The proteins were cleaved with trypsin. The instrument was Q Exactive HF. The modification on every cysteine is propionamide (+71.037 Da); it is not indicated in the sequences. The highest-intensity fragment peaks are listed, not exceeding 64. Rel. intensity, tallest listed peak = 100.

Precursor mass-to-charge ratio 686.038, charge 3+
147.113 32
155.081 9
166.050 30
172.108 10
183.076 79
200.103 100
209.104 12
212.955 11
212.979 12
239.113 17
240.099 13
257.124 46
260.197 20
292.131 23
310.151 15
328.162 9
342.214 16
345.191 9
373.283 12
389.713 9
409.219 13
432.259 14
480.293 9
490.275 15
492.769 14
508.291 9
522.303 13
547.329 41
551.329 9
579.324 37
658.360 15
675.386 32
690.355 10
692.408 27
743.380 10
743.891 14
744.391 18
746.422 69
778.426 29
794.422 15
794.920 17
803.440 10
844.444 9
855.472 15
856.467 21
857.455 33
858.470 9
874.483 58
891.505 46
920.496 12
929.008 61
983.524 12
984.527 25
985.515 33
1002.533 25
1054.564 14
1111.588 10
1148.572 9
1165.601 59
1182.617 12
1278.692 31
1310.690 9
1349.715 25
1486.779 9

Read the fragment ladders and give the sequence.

The neutral mass of the precursor (m/z 686.038, 3+) is 2055.092 Da.

From a start of water plus a proton (19.018), the y ions read from the C-terminal end:
y1 147.113: +128.095 = K
y2 260.197: +113.084 = L/I
y3 373.283: +113.086 = L/I
y4 547.329: +174.046 = C(+71.04)
y5 675.386: +128.057 = Q
y6 746.422: +71.036 = A
y7 874.483: +128.061 = Q
y8 1002.533: +128.050 = Q
y9 1165.601: +163.068 = Y
y10 1278.692: +113.091 = L/I
y11 1349.715: +71.023 = A
y12 1486.779: +137.064 = H
What is left from the last y ion to MH+: 569.32 = a stretch that the mass alone does not identify

The b-ion series, read from the N-terminus, with a start of 1.007 (one proton):
b2 200.103: +199.096 = tentatively A + Q, order unknown
b3 257.124: +57.021 = G
b? 778.426: +521.302 = a stretch that the mass alone does not identify
b? 891.505: +113.079 = L/I
b? 1054.564: +163.059 = Y
b? 1182.617: +128.053 = Q
b? 1310.690: +128.073 = Q

Across the two ladders, b 257.124 to the complement of y 1486.779: 313.20 = a stretch that the mass alone does not identify

Combined: [199.096]G[313.20]HALYQQAQCLLK. These steps give only the mass of each gap. Any L could be I.

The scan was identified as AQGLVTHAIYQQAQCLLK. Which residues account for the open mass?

AQ weighs 199.096, for the gap of 199.096.
LVT weighs 313.200, for the gap of 313.20.
Peptide mass: 2055.094 Da (calculated).

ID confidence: 0.99
Fragment matches:
* 147.113 = y1
* 172.108 = a2
* 183.076 = b2-NH3
* 200.103 = b2
* 209.104 = int. HA
* 239.113 = b3-H2O
* 240.099 = b3-NH3
* 257.124 = b3
* 260.197 = y2
* 292.131 = int. YQ
* 310.151 = int. THA
* 328.162 = int. QQA
* 345.191 = b7-H2O^2+
* 373.283 = y3
* 389.713 = b8^2+
* 409.219 = int. VTHA
* 547.329 = y4
* 658.360 = y5-NH3
* 675.386 = y5
* 690.355 = b7-NH3
* 743.891 = y12^2+
* 744.391 = y12^2+ isotope
* 746.422 = y6
* 778.426 = b8
* 794.422 = y13^2+
* 794.920 = y13^2+ isotope
* 857.455 = y7-NH3
* 874.483 = y7
* 891.505 = b9
* 920.496 = y16-NH3^2+
* 929.008 = y16^2+
* 984.527 = y17-NH3^2+
* 985.515 = y8-NH3
* 1002.533 = y8
* 1054.564 = b10
* 1148.572 = y9-NH3
* 1165.601 = y9
* 1182.617 = b11
* 1278.692 = y10
* 1310.690 = b12
* 1349.715 = y11
* 1486.779 = y12